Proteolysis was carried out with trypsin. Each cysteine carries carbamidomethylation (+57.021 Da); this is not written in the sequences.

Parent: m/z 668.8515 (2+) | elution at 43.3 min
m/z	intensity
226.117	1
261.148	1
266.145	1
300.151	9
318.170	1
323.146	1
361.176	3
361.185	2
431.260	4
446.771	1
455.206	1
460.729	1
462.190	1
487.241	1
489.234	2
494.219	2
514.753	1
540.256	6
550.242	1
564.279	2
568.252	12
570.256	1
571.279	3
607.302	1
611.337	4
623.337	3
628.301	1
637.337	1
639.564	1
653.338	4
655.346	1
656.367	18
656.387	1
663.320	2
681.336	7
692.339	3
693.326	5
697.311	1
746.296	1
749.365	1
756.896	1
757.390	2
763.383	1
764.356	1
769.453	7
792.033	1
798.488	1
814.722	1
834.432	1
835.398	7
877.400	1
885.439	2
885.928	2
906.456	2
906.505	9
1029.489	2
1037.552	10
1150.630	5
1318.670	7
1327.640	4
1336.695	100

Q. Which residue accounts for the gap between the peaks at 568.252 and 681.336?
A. The residue matching the gap of 113.084 is leucine or isoleucine (L/I), residue mass 113.084.

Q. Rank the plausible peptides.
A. DAIMHLPQLGNK
Confidence in the match: 0.99
Alternatives: none found

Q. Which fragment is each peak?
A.
- 300.151: b(3)
- 318.170: y(3)
- 431.260: y(4)
- 540.256: a(5)
- 550.242: b(5)-18
- 568.252: b(5)
- 611.337: y(11)(2+)
- 653.338: a(6)
- 656.367: y(6)
- 663.320: b(6)-18
- 681.336: b(6)
- 769.453: y(7)
- 906.456: b(8)
- 906.505: y(8)
- 1037.552: y(9)
- 1150.630: y(10)
- 1336.695: p

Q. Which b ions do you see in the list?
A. b3, b5, b6 and b8.

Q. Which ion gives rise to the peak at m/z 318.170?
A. It is y(3) at m/z 318.170: the last 3 residues (GNK), charge 1+.